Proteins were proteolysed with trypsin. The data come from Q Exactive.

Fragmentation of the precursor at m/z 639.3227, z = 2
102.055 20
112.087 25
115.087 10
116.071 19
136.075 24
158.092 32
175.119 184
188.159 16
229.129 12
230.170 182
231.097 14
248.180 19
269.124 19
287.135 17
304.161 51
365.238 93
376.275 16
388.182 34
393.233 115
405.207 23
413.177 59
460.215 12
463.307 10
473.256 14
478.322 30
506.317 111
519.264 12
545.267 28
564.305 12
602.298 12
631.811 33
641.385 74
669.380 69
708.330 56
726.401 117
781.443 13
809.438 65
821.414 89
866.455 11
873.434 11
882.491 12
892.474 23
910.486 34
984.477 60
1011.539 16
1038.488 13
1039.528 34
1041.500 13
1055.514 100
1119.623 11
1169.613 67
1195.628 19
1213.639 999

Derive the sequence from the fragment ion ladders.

The neutral mass is 1276.631 Da for the 2+ precursor at m/z 639.3227.

From the C-terminus, the y series, with water plus one proton (19.018) as its origin:
y1 175.119: +156.101 = R
y2 304.161: +129.042 = E
y3 405.207: +101.046 = T
Going from the last y ion to the whole peptide (MH+): 872.43 = a stretch that the mass alone does not identify

b series | from N-terminus | start H+ (1.007):
b1 393.233: +392.226 = Y with the terminal +229.16
b2 506.317: +113.084 = L/I
b3 669.380: +163.063 = Y
b4 726.401: +57.021 = G
b5 873.434: +147.033 = M(+15.99)
Step from the last b ion to MH+ less water: 386.19 = a stretch that the mass alone does not identify

(tmt)-YLYGM(ox)TER is the matched peptide, and its calculated mass is 1276.632 Da. These steps cannot tell L from I.

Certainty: 0.99
Labelled peaks:
175.119 y(1)
304.161 y(2)
405.207 y(3)
393.233 b(1)
506.317 b(2)
669.380 b(3)
726.401 b(4)
873.434 b(5)
158.092 y(1)-NH3
287.135 y(2)-NH3
388.182 y(3)-NH3
545.267 y(5)-CH4SO
708.330 y(6)-CH4SO
821.414 y(7)-CH4SO
809.438 b(5)-CH4SO
910.486 b(6)-CH4SO
1039.528 b(7)-CH4SO
365.238 a(1)
478.322 a(2)
641.385 a(3)
102.055 Imm-E
112.087 Imm-R-NH3
136.075 Imm-Y
230.170 whole tag